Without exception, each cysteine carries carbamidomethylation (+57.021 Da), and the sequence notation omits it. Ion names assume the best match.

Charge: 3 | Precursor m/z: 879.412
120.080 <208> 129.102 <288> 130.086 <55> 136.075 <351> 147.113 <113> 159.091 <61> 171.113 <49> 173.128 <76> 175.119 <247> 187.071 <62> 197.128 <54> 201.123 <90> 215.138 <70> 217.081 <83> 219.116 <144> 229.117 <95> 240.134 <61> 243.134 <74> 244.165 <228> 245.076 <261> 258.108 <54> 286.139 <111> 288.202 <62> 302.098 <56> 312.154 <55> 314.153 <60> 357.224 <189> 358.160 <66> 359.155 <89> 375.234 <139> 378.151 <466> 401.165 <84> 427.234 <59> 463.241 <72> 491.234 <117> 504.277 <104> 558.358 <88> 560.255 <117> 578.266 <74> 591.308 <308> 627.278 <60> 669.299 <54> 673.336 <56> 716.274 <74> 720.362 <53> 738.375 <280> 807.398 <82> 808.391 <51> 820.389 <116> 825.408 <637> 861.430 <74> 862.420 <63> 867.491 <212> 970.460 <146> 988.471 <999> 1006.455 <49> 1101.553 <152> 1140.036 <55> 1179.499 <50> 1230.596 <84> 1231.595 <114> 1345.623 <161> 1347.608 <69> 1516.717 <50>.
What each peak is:
175.12 y1
288.20 y2
375.23 y3
504.28 y4
591.31 y5
738.38 y6
825.41 y7
988.47 y8
1101.55 y9
1230.60 y10
1345.62 y11
378.15 b3
491.23 b4
578.27 b5
820.39 b7
1006.46 b9
357.22 y3-H2O
720.36 y6-H2O
807.40 y7-H2O
970.46 y8-H2O
314.15 b3-CH4SO
427.23 b4-CH4SO
560.26 b5-H2O
673.34 b6-H2O
463.24 a4
171.11 internal GL
173.13 internal IS-CO
187.07 internal EG
201.12 internal IS
215.14 internal LE-CO
217.08 internal SE
229.12 internal LD
243.13 internal LE
245.08 internal ED
286.14 internal DGL
302.10 internal GED
358.16 internal LDE
401.17 internal DGLD
120.08 immonium F
136.08 immonium Y
1231.60 y10 iso1
Suggested sequence: MVM[+15.9949]ISLEGEDGLDEIYSFSESLR
P(correct): 0.50
Other contenders: M[+15.9949]VMISLEGEDGLDEIYSFSESLR, 0.45
Protein match: X-ray repair cross-complementing protein 5 (XRCC5, P13010); Residues: 210-232; Neutral mass: 2635.214 Da

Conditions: Taxonomy: Homo sapiens. Experimental condition: clinical group: histologically normal; time: fetal; material: testis; extract: basic reversed-phase peptide fractionation; method: basic reversed-phase fractionation, LTQ Orbitrap Elite; fraction: 29. Proteins were cut into peptides with trypsin. The method of fragmentation was HCD.